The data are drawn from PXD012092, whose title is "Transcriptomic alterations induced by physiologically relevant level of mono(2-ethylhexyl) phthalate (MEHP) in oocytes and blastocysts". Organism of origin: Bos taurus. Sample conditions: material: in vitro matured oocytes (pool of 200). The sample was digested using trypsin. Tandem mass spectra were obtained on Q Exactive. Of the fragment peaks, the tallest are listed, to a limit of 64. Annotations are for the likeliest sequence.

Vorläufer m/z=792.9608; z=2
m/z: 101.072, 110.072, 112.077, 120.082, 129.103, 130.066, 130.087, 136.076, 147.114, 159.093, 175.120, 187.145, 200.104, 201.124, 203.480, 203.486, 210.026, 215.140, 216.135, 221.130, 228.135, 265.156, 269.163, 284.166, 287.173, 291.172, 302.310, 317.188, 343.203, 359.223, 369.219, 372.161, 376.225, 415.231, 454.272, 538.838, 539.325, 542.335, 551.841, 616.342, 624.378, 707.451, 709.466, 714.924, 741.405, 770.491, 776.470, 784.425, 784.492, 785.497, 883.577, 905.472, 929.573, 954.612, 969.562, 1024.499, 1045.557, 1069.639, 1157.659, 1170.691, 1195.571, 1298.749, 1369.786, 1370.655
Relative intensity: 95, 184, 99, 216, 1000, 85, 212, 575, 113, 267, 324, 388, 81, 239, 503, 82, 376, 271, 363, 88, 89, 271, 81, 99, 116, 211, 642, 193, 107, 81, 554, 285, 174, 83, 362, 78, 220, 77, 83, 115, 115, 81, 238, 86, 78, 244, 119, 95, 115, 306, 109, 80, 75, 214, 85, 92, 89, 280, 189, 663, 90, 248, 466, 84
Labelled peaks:
175.120,y1 +R
770.491,y7
883.577,y8 +L
954.612,y9 +A
1069.639,y10 +D
1170.691,y11 +T
1298.749,y12 +Q
1369.786,y13 +A
216.135,b2 +SK
287.173,b3 +A
415.231,b4 +Q
269.163,b3-H2O
101.072,immonium Q
Top hit: SKAQTDALALQAVLR - 0.99
Mods: none
Mass error: +4.8 ppm
Share of listed intensity explained: 24%
Bond coverage: 8 of 14
From protein: TACC3 protein (TACC3, A6QL93)
Protein positions: 759-773
Taxon: Bos taurus
Precursor neutral mass: 1583.907 Da